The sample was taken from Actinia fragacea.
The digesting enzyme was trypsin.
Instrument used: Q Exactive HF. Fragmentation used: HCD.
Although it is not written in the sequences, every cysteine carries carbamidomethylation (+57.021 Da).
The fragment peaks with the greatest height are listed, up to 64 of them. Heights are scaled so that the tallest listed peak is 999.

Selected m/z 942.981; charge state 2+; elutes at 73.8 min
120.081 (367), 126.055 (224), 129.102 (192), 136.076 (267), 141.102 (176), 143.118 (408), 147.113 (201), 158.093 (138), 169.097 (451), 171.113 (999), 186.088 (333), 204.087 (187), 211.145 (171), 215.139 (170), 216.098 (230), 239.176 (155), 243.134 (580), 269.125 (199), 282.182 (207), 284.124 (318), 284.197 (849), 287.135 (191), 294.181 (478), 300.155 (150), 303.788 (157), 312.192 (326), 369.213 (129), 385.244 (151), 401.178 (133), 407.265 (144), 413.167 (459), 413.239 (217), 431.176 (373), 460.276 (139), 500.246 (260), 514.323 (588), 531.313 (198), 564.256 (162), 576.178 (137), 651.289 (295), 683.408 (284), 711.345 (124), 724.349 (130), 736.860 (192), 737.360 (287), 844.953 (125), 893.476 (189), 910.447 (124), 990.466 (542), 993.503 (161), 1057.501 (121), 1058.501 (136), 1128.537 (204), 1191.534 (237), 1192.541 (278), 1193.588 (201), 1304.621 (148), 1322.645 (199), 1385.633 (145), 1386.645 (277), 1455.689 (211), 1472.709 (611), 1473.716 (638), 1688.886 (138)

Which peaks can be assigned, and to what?
- 564.256: y4
- 651.289: y5
- 990.466: y8
- 1191.534: y10
- 1304.621: y11
- 1472.709: y13
- 736.860: y13^2+
- 171.113: b2
- 284.197: b3
- 413.239: b4
- 1455.689: y13-NH3
- 143.118: a2
- 385.244: a4
- 282.182: PAL internal
- 369.213: PALS internal
- 711.345: PEISHF internal
- 120.081: F immonium
- 737.360: y13^2+ isotope
- 1192.541: y10 isotope
- 1473.716: y13 isotope

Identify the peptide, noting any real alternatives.
AVLEPALSNPEISHFFN
Confidence in the match: very strong, 99%

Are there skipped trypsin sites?
Missed cleavages: none.

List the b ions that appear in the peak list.
b2, b3 and b4.

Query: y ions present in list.
y4, y5, y8, y10, y11 and y13.